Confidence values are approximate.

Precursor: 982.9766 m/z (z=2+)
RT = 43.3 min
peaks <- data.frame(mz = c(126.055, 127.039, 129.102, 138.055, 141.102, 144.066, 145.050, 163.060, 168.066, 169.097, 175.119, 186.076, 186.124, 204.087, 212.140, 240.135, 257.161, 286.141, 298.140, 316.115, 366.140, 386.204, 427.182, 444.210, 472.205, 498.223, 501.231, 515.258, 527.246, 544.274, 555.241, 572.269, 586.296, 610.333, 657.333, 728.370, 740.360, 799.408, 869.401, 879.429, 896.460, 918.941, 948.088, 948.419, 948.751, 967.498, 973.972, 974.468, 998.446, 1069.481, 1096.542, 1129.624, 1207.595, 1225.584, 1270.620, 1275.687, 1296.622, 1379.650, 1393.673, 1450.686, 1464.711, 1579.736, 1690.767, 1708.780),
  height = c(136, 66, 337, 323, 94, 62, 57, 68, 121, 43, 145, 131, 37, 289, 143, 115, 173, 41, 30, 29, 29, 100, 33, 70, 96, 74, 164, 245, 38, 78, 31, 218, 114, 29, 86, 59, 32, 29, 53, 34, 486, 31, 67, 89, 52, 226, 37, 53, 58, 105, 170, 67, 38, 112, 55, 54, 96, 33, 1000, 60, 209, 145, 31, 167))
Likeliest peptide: (+57.02)-AKEDAPAEEAPAAAAPAGDR (85%)
Formula: C81H129N25O32
Calculated mass: 1963.9235 Da
Mass error: +7.7 ppm
Matched intensity: 68%
Protein: Myosin regulatory light chain 2 (Q1HPS0)
Residues: 13-32
Protein's organism: Bombyx mori
Measured neutral mass: 1963.939 Da
Order not shown by the fragments: P16-D19
Fragment matches:
internal AP-28: 141.102
internal AP: 169.097
y1: 175.119
b2-17: 240.135
b2: 257.161
internal PAE: 298.140
internal EDA: 316.115
b3: 386.204
internal PAEE: 427.182
internal KEDA: 444.210
internal PAEEA: 498.223
b4: 501.231
y5: 515.258
a5: 544.274
b5-17: 555.241
b5: 572.269
y6: 586.296
y7: 657.333
y8: 728.370
b7: 740.360
y9: 799.408
b8: 869.401
y10-17: 879.429
y10: 896.460
y19^2+: 918.941
y11: 967.498
prec-18^2+: 973.972
prec-18^2+ isotope: 974.468
b9: 998.446
b10: 1069.481
y12: 1096.542
y13: 1225.584
y14: 1296.622
b14: 1379.650
y15: 1393.673
b15: 1450.686
y16: 1464.711
y17: 1579.736
y18-18: 1690.767
y18: 1708.780

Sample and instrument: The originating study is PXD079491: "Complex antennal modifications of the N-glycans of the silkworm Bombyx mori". Origin (species): Bombyx mori. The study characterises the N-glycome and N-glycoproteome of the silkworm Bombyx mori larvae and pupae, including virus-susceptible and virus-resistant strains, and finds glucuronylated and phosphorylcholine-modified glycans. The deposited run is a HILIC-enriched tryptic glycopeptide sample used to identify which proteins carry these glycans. Experimental condition: extract: HILIC glycopeptide enrichment, trypsin in-solution digest. Proteins were digested with trypsin. MS/MS on Q Exactive HF, fragmentation by HCD.